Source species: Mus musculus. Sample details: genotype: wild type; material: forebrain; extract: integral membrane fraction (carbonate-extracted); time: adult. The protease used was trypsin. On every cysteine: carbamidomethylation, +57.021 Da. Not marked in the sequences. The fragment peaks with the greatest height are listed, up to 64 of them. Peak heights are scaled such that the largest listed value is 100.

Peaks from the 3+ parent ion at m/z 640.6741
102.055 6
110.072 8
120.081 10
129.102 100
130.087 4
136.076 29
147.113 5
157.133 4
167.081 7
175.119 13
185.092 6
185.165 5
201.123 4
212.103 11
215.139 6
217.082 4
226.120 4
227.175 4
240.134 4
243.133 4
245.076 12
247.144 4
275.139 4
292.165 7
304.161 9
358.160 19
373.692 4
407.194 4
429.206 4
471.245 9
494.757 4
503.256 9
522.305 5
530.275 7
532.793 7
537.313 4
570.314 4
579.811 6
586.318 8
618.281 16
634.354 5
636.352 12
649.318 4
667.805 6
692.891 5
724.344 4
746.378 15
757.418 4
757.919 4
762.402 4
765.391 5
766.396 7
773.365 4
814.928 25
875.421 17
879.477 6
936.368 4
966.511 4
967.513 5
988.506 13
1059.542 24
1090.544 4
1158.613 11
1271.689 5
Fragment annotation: y1 175.119; y4 503.256; y5 618.281; y6 746.378; y6^2 373.692; y7 875.421; y8 988.506; y8^2 494.757; y9 1059.542; y9^2 530.275; y10 1158.613; y10^2 579.811; y11 1271.689; y11^2 636.352; y12^2 692.891; y13^2 757.418; y14^2 814.928; y15^3 586.318; b2 292.165; b3 407.194; b5 649.318; b6 762.402; y7-H2O^2 429.206; b2-NH3 275.139; b13-NH3^2 765.391; int EI-CO 215.139; int DE-CO 217.082; int IL 227.175; int EI 243.133; int DE 245.076; int DEI 358.160; int DEIL 471.245; imm(E) 102.055; imm(Y) 136.076; y13^2 iso1 757.919
Ranked matches: {"YKDEILVALEKDEQAR": "99%"}
Mods: none
Monoisotopic mass: 1919.0000 Da
Share of listed intensity explained: 57%
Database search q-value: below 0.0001
Protein: Plexin-A1 (Plxna1, P70206)
Residues: 1860-1875
Species: Mus musculus
Order not fixed by the main ion series: E13-A15